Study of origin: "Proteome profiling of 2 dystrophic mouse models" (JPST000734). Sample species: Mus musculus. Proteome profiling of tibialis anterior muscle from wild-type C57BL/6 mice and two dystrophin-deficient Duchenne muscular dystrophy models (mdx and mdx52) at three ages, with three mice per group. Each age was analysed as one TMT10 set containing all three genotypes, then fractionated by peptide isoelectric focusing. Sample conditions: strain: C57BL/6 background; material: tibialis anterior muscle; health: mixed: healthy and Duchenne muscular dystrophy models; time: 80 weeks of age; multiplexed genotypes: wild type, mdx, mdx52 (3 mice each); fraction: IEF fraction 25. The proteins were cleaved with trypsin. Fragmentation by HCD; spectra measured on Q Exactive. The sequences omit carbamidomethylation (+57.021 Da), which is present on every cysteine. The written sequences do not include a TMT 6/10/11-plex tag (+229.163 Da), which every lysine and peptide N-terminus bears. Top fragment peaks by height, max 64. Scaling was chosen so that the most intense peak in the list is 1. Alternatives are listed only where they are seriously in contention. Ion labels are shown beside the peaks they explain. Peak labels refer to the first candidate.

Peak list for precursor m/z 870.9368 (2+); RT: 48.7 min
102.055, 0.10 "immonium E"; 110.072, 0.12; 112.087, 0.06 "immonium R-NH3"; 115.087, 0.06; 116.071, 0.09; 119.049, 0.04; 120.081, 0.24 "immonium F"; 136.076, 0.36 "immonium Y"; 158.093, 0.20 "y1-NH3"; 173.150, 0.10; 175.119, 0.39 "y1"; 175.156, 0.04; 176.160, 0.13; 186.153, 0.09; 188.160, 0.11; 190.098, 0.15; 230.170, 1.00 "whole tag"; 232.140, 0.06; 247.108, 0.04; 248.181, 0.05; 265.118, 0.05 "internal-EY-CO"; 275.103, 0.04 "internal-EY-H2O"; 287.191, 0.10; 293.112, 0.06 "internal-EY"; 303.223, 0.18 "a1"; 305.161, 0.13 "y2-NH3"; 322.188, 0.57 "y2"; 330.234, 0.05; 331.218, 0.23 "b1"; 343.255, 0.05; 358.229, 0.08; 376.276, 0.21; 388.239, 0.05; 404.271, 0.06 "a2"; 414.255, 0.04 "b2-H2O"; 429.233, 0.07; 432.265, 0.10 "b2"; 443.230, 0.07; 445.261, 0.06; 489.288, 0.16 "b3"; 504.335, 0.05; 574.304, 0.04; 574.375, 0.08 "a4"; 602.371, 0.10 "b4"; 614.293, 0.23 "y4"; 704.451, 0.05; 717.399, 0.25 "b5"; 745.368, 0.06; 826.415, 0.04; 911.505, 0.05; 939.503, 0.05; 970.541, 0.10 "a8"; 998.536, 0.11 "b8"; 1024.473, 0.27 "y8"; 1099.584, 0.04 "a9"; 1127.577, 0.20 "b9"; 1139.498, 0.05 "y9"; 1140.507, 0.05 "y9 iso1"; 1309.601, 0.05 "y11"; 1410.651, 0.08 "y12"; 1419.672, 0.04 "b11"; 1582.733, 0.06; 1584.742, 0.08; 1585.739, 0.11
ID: TTGLDE(-h2o)GLEYEFR - fairly high, 85%
Modifications: dehydration on E6
Formula: C75[13C]4H118N17[15N]O26
Share of listed intensity explained: 70%
Cleavages seen: 9 of 12
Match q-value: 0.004
Source protein: Titin (Ttn, A2ASS6)
Residues: 26355-26367
Organism: Mus musculus
Neutral mass: 1739.859 Da